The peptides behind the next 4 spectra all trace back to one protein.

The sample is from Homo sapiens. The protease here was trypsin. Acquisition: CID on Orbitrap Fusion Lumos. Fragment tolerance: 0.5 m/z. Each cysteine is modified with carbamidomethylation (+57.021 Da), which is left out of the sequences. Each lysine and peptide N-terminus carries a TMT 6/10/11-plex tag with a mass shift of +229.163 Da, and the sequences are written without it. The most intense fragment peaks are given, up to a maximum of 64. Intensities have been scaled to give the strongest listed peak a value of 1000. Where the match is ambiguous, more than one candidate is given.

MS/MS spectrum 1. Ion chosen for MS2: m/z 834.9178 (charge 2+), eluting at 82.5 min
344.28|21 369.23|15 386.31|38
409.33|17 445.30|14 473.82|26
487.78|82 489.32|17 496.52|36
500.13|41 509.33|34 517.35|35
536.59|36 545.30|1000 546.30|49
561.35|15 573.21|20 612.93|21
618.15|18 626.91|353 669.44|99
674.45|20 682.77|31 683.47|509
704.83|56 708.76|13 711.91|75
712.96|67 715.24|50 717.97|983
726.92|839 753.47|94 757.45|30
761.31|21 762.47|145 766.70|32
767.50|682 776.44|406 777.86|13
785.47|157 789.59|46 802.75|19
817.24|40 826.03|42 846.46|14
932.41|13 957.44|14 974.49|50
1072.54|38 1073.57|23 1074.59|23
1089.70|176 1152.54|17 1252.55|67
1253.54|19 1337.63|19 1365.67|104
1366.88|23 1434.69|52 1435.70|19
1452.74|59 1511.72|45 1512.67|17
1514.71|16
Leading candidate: RMPCAEDYLSVV, 99%
Peak annotations: 545.30 is b7++; 717.97 is b10-H2O++; 726.92 is b10++; 767.50 is b11-H2O++; 683.47 is b9++; 776.44 is b11++; 626.91 is b8++; 1089.70 is b7; 1365.67 is b9; 487.78 is b6++; 1252.55 is b8; 1452.74 is b10; 1434.69 is b10-H2O; 974.49 is b6; 826.03 is precursor-H2O++; 1072.54 is b7-NH3; 386.31 is b1; 517.35 is b2; 757.45 is b4-NH3; 1073.57 is b7-NH3 M+1; 1253.54 is b8 M+1; 489.32 is a2; 957.44 is b6-NH3

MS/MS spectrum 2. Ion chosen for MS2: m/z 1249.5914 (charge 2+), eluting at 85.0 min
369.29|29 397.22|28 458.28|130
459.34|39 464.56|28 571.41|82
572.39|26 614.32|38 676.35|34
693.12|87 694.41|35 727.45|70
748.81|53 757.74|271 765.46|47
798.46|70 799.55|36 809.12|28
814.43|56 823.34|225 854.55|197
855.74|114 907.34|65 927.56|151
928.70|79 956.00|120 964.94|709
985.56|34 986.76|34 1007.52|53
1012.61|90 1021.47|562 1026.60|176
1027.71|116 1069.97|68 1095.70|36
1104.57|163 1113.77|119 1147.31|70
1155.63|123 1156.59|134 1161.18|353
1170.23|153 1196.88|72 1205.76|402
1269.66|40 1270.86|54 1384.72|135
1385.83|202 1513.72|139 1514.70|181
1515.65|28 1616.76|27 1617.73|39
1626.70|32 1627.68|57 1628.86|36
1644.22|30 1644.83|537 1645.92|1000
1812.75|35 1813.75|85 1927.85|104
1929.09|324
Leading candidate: SHCIAEVENDEMPADLPSLAA, 99%
Peak annotations: 1644.83 is b12; 854.55 is y9; 1026.60 is b7; 927.56 is b6; 1513.72 is b11; 1384.72 is b10; 458.28 is y5; 1155.63 is b8; 1027.71 is b7 M+1; 855.74 is y9 M+1; 1927.85 is b15; 693.12 is b10++; 571.41 is y6; 928.70 is b6 M+1; 798.46 is b5; 727.45 is b4; 1627.68 is b12-NH3; 1269.66 is b9; 459.34 is y5 M+1; 614.32 is b3; 799.55 is b5 M+1; 1628.86 is b12-NH3 M+1; 1812.75 is b14; 985.56 is y10; 1626.70 is b12-H2O; 1616.76 is a12; 572.39 is y6 M+1

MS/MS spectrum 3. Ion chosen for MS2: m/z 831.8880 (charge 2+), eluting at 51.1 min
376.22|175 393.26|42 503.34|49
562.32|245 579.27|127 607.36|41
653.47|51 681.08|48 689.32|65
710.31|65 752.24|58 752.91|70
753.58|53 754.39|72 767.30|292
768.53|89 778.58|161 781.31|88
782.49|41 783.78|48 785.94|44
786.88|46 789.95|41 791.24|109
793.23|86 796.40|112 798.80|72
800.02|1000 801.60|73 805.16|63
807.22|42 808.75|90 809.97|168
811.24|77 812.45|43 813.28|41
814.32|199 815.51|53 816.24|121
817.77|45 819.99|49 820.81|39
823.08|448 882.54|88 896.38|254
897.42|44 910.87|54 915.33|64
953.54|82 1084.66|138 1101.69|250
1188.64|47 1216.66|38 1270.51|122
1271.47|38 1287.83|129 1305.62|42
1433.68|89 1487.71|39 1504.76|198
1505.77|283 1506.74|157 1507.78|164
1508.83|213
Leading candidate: YGEMADCCAK, 99%
Peak annotations: 823.08 is precursor-H2O++; 767.30 is y4; 896.38 is b6; 376.22 is y1; 579.27 is b3; 1270.51 is y9; 781.31 is b5; 882.54 is y5; 953.54 is y6; 710.31 is b4; 897.42 is b6 M+1; 393.26 is b1; 782.49 is b5 M+1; 607.36 is y3; 1271.47 is y9 M+1

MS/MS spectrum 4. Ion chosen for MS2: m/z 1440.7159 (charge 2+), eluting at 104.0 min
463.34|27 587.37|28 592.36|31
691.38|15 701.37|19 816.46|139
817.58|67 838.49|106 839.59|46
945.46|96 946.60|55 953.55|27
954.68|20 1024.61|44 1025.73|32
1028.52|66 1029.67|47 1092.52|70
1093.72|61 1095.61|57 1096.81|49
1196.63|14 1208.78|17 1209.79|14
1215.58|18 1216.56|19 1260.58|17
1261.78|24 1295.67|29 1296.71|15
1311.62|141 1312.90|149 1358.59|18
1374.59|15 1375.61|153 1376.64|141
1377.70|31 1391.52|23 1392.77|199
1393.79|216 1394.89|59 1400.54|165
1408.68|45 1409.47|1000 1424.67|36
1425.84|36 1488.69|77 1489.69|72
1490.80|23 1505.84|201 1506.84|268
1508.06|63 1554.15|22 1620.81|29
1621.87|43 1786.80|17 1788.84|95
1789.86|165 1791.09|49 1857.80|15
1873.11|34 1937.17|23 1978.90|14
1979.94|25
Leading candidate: EVENDEM[Oxidation]PADLPSLAADFVESK, 99%
Peak annotations: 1393.79 is y11 M+1; 1505.84 is y12; 1392.77 is y11; 1375.61 is b10; 1376.64 is b10 M+1; 816.46 is b5; 838.49 is y5; 945.46 is b6; 1788.84 is y15; 1488.69 is b11; 1489.69 is b11 M+1; 1092.52 is b7; 817.58 is b5 M+1; 1095.61 is y8; 946.60 is b6 M+1; 839.59 is y5 M+1; 1024.61 is y7; 1025.73 is y7 M+1; 592.36 is y3; 1620.81 is y13; 1295.67 is y10; 587.37 is b3; 953.55 is y6; 463.34 is y2; 1261.78 is y21++; 954.68 is y6 M+1; 701.37 is b4; 1358.59 is b10-NH3; 1208.78 is y9; 1260.58 is b9; 691.38 is y4; 1296.71 is y10 M+1; 1209.79 is y9 M+1

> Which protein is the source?
Albumin (ALB, P02768).

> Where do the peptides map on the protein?
YGEMADCCAK (108-117), SHCIAEVENDEMPADLPSLAA (311-331), EVENDEMPADLPSLAADFVESK (316-337), RMPCAEDYLSVV (469-480).

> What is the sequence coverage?
Coverage by residue: 49 of 609 (8%).